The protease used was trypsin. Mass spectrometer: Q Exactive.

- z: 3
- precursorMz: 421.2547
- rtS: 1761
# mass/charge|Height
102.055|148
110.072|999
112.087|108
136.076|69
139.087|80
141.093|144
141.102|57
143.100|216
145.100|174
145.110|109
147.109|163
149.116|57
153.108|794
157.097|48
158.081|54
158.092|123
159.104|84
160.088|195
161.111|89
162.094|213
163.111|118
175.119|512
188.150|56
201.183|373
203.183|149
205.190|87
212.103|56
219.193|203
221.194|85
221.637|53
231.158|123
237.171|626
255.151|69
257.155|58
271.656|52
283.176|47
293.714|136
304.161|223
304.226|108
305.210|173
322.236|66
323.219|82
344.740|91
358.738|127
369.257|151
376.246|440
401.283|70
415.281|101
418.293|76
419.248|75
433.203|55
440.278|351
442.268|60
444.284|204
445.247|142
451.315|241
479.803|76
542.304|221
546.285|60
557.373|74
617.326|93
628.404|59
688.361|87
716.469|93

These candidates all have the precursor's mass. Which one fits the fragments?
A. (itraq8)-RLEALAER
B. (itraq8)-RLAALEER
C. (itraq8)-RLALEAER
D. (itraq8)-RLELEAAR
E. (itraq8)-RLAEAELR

Choose B, (itraq8)-RLAALEER.

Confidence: 99%
Peak annotations: 102.055 [Imm-E], 112.087 [Imm-R-NH3], 158.092 [y1-NH3], 175.119 [y1], 231.158 [b1(2+)], 304.161 [y2], 305.210 [whole tag], 323.219 [b3(2+)], 358.738 [b4(2+)], 415.281 [b5(2+)], 433.203 [y3], 479.803 [b6(2+)], 546.285 [y4], 557.373 [b2-NH3], 617.326 [y5], 628.404 [b3-NH3], 688.361 [y6], 716.469 [b4]